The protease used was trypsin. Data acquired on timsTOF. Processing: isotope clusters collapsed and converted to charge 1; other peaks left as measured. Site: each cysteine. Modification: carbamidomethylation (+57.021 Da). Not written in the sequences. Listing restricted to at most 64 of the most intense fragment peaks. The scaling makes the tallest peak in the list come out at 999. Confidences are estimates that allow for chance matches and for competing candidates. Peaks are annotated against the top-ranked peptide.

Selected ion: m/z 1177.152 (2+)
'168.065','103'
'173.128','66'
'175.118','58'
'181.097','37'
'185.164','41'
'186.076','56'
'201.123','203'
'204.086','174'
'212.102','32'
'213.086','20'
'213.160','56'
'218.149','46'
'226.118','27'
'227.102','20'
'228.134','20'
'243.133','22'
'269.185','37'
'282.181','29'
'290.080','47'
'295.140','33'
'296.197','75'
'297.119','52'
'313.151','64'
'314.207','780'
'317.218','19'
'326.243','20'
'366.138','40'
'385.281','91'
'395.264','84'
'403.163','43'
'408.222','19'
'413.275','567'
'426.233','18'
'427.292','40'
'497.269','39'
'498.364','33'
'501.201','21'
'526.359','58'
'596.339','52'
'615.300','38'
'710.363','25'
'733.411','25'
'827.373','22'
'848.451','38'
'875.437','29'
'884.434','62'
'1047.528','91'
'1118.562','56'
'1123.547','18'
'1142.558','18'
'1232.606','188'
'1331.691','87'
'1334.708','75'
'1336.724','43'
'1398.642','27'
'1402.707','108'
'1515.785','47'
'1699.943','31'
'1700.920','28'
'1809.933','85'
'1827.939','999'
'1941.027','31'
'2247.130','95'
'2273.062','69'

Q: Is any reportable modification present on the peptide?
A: No.

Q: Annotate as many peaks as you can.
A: y2 +AK (218.149), y3 +V (317.218), y7 (733.411), y10 +AQD (1047.528), y11 +A (1118.562), y12 +N (1232.606), y13 +V (1331.691), y14 +A (1402.707), y15 +L (1515.785), y18 +PNT (1827.939), y19 +I (1941.027), b2 +SL (201.123), b3 +L (314.207), b4 +V (413.275), b5 +I (526.359), y18-H2O (1809.933), b3-H2O (296.197), b4-H2O (395.264), a2 (173.128), a4 (385.281), a5 (498.364), internal LV-CO (185.164), internal PN (212.102), internal LV (213.160), internal PNT-H2O (295.140), internal PNT (313.151), internal LLV (326.243), internal IPNT (426.233), internal PNTLA (497.269), internal PNTLAV (596.339)

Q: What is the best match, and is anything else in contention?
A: SLLVIPNTLAVNAAQDSTDLVAK - very high, 99%

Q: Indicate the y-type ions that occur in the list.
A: y2, y3, y7, y10, y11, y12, y13, y14, y15, y18 and y19.

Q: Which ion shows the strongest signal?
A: Peak at m/z 1827.939, assigned y18: the last 18 residues (PNTLAVNAAQDSTDLVAK), charge 1+.